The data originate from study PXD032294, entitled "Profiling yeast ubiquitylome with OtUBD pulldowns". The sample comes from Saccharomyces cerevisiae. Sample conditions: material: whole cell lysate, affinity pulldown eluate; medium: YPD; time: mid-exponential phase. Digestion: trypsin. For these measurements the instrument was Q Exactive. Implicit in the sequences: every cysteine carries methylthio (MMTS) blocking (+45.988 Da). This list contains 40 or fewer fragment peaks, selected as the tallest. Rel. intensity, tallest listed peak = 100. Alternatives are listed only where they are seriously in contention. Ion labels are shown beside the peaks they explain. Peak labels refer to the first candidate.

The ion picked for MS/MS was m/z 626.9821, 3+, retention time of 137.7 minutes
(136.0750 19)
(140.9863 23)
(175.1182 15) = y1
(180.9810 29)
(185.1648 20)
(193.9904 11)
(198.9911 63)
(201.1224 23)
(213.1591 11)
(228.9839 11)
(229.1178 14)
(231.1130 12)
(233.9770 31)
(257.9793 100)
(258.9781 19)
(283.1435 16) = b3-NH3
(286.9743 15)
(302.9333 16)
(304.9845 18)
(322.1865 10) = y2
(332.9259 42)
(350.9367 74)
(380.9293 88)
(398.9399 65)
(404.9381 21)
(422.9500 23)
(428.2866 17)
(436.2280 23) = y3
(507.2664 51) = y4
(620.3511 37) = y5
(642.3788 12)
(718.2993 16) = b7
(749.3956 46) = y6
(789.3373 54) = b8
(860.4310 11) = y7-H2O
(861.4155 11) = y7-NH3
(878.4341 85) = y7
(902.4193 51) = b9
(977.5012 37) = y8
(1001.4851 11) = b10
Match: NKGSSDEALVEELANFR 0.90
Mods: none | Chemical formula: C79H127N23O30 | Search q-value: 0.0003 | Organism: Saccharomyces cerevisiae | Order not fixed by the main ion series: N1-E7